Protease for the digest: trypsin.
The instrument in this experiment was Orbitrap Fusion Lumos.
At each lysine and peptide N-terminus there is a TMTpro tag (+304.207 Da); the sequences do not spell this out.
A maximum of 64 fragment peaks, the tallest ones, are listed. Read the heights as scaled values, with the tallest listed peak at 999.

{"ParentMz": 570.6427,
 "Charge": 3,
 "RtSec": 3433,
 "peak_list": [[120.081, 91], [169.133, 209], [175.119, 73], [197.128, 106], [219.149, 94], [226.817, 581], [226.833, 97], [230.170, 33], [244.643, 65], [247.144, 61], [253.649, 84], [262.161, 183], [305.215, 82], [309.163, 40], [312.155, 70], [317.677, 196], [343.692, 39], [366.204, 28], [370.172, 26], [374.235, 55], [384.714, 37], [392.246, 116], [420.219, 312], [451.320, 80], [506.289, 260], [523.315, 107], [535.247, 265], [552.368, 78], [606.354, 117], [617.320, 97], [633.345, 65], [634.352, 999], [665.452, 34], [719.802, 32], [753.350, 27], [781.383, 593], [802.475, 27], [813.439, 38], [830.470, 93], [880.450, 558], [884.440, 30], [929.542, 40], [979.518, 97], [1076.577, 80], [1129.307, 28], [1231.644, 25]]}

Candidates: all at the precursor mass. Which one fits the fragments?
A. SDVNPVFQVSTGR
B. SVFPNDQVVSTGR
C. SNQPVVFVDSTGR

Candidate C, SNQPVVFVDSTGR.

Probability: 99%
Identified fragments: {"120.08": "imm(F)", "169.13": "internal PV-CO", "175.12": "y1", "197.13": "internal PV", "219.15": "internal VF-CO", "247.14": "internal VF", "305.22": "tag ion", "392.25": "b1", "420.22": "y4", "506.29": "b2", "535.25": "y5", "606.35": "a3", "617.32": "b3-NH3", "634.35": "b3", "781.38": "y7", "802.48": "a5", "813.44": "b5-NH3", "830.47": "b5", "880.45": "y8", "929.54": "b6", "979.52": "y9", "1076.58": "y10"}